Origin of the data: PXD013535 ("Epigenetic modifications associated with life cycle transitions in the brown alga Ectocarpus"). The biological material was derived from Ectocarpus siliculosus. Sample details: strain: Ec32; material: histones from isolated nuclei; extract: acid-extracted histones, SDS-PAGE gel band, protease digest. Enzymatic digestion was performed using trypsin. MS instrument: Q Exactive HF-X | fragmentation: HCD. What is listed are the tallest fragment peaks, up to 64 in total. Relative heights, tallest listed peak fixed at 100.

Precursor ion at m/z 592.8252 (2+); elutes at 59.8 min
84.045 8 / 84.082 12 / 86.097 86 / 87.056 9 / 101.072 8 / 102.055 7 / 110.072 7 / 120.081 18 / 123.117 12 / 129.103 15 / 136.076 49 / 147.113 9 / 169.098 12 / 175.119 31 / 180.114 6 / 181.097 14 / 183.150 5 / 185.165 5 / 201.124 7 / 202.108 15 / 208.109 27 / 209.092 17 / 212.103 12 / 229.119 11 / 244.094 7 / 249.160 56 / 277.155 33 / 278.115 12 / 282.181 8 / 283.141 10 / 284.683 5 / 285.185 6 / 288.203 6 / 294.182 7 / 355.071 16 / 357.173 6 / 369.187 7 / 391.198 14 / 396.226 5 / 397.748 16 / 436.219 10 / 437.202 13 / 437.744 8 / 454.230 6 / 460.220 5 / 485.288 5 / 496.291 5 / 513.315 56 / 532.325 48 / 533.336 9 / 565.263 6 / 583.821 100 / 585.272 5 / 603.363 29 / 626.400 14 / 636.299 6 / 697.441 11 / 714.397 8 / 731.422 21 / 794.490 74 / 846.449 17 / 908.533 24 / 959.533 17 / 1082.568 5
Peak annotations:
y1 +R	175.119
y2 +L	288.203
y4 +PF	532.325
y5 +A	603.363
y6 +Q	731.422
y7 +D	846.449
y8 +L	959.533
b4	454.230
y6-NH3	714.397
b2-H2O	208.109
b2-NH3	209.092
b4-H2O	436.219
b4-NH3	437.202
b5-NH3	565.263
b6-NH3	636.299
a1	101.072
parent-H2O++	583.821
internal-AP	169.098
internal-LD-CO	201.124
internal-LD	229.119
internal-DQ	244.094
imm Q-NH3	84.045
imm L/I	86.097
imm F	120.081
Peptide matches:
1. QPLDQAPFLR: very strong, 99%
Modified residues: none; Precursor error: +0.8 ppm; Bond coverage: 7 of 9; Protein's organism: Ectocarpus siliculosus; Observed mass: 1183.636 Da; Order not fixed by the main ion series: Q1-P2, P7-F8
Looks chimeric with: LYNPALPAGLR, 2+, precursor 592.84. Ions: b2 277.155, b3 391.198, y5 513.315, y6 626.400, y7 697.441, y8 794.490, y9 908.533